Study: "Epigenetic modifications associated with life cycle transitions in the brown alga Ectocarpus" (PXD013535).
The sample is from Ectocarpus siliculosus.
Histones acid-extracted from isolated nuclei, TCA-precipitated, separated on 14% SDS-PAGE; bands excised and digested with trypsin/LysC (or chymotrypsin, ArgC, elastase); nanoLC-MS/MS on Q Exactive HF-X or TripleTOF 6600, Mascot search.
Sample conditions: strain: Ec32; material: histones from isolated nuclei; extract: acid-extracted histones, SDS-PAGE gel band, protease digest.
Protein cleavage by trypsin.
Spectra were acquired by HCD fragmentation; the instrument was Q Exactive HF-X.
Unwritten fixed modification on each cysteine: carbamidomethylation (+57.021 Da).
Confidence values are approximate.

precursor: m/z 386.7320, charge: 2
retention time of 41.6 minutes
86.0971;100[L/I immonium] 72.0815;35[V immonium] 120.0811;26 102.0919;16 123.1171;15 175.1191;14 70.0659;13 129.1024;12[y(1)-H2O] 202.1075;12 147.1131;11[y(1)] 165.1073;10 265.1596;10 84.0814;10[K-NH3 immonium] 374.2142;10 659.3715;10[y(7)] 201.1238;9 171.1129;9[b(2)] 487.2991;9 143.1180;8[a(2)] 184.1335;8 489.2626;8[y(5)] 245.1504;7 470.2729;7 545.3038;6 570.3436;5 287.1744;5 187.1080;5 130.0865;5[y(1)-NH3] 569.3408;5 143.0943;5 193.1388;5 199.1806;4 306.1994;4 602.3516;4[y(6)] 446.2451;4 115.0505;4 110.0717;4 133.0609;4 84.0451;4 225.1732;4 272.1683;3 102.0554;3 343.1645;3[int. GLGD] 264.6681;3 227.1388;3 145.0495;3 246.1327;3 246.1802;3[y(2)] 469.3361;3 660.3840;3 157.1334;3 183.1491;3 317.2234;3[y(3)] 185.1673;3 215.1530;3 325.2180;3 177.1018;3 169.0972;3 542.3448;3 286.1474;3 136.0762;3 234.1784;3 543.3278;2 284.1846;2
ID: LGLGDAVK
Assignment confidence: good, 95%
Other contenders: GILENVK, speculative, 5%
Modifications: none
Formula: C34H61N9O11
Mass error: +0.5 ppm
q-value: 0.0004
From protein: Monooxygenase (Esi_0064_0092, D8LRC6)
Organism: Ectocarpus siliculosus
Observed mass: 771.449 Da
Order not shown by the fragments: G4-D5